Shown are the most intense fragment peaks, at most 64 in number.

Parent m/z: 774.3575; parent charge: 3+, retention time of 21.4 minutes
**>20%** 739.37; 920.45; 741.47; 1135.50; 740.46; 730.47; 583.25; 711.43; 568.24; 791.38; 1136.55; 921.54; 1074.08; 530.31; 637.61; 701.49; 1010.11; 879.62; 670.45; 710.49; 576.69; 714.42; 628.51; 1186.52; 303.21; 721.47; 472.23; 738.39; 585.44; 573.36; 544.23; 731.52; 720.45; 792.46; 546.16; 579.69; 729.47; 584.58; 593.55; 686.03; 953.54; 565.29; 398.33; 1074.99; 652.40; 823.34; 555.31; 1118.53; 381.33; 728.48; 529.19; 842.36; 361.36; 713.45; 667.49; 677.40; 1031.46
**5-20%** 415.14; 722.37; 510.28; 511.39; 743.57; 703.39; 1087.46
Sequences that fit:
* C[Propionamide]NKEPAQTSGVSQENM[Oxidation]NLQR: 0.70
Fragment annotation: 920.45 (y7), 1135.50 (y9), 568.24 (y9++), 791.38 (y6), 1136.55 (y9 isotope), 921.54 (y7 isotope), 1074.08 (y19++ or b19++), 530.31 (y4), 637.61 (b12++), 701.49 (b13++), 1010.11 (b18++), 714.42 (b6), 628.51 (b12-H2O++), 1186.52 (b11), 303.21 (y2), 472.23 (b8++), 544.23 (b10++), 546.16 (b4), 823.34 (b15++), 1118.53 (y9-NH3), 529.19 (b4-NH3), 842.36 (b7), 677.40 (y5), 1031.46 (y8-NH3), 1087.46 (b10)

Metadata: The sample was taken from Arabidopsis thaliana. Sample details: strain: Col-0; material: whole seedlings; genotype: overexpression of GFP-ΔMRF7 (lacking DUF593); treatment: GFP-Trap pull-down; time: 2 weeks; medium: half-strength MS agar; extract: GFP-Trap co-immunoprecipitate, in-gel trypsin digest. Protein digestion was performed with trypsin. MS/MS on LTQ Orbitrap Velos, fragmentation by CID. Low-resolution MS/MS; allow 0.5 m/z on fragment masses.